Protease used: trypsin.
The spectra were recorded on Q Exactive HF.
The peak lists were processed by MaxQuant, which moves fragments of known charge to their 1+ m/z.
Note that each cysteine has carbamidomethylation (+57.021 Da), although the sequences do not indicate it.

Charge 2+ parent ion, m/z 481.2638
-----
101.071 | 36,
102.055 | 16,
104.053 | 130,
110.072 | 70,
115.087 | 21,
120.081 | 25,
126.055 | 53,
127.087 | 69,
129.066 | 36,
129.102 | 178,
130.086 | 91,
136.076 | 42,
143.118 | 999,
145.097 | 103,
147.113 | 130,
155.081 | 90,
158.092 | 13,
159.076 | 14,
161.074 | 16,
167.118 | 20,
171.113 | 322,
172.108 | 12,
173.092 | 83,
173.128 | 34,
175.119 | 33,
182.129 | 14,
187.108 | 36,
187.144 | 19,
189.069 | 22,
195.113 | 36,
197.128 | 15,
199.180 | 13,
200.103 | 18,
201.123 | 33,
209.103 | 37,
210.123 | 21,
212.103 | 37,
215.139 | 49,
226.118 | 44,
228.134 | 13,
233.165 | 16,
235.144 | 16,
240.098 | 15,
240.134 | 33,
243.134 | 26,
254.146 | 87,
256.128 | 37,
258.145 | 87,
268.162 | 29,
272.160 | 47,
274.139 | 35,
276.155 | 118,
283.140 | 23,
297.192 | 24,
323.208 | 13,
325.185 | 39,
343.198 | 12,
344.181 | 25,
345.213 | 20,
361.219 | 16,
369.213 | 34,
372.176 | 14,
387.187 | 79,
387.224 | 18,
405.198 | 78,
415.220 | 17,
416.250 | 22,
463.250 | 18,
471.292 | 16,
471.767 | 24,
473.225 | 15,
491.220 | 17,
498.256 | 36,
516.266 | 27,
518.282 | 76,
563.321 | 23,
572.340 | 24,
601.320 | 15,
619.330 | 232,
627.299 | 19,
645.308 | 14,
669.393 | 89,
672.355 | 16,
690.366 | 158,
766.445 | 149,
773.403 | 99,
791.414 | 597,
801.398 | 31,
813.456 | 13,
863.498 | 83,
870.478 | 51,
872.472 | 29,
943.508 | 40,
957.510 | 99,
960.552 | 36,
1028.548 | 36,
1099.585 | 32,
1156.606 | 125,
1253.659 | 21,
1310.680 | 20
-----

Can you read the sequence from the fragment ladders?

Precursor (2+) at m/z 481.2638: neutral mass 960.513 Da.

y series, C-terminal residue first, counted from water plus a proton (19.018):
y1 147.113: +128.095 = K
y2 276.155: +129.042 = E
y3 405.198: +129.043 = E
y4 518.282: +113.084 = L/I
y5 619.330: +101.048 = T
y6 690.366: +71.036 = A
y7 791.414: +101.048 = T
MH+ minus the last y ion: 170.11 = a gap that may be A + V, or G + L/I (this step gives no order)

b ladder, read from the N-terminal end, beginning with a proton (1.007):
b2 171.113: +170.106 = a gap that may be A + V, or G + L/I (this step gives no order)
b3 272.160: +101.047 = T
b4 343.198: +71.038 = A

From these steps alone: <170.106>TATLEEK. Read L as L or I.

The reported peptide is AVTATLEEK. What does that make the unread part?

170.106: AV, 170.106 by calculation
The peptide's calculated mass is 960.513 Da.

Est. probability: 0.99
Fragment annotation:
102.055	Imm-E
129.102	y1-H2O
130.086	y1-NH3
143.118	a2
145.097	int. TA-CO
147.113	y1
155.081	int. TA-H2O
171.113	b2
173.092	int. TA
173.128	int. VT-CO
187.144	int. TL-CO
197.128	int. TL-H2O
201.123	int. VT
215.139	int. TL
243.134	int. LE
254.146	b3-H2O
256.128	int. TAT-H2O
258.145	y2-H2O
272.160	b3
274.139	int. TAT
276.155	y2
325.185	b4-H2O
343.198	b4
344.181	int. TLE
372.176	int. LEE
387.187	y3-H2O
387.224	int. TATL
405.198	y3
415.220	int. ATLE
473.225	int. TLEE
518.282	y4
601.320	y5-H2O
619.330	y5
672.355	y6-H2O
690.366	y6
773.403	y7-H2O
791.414	y7
872.472	y8-H2O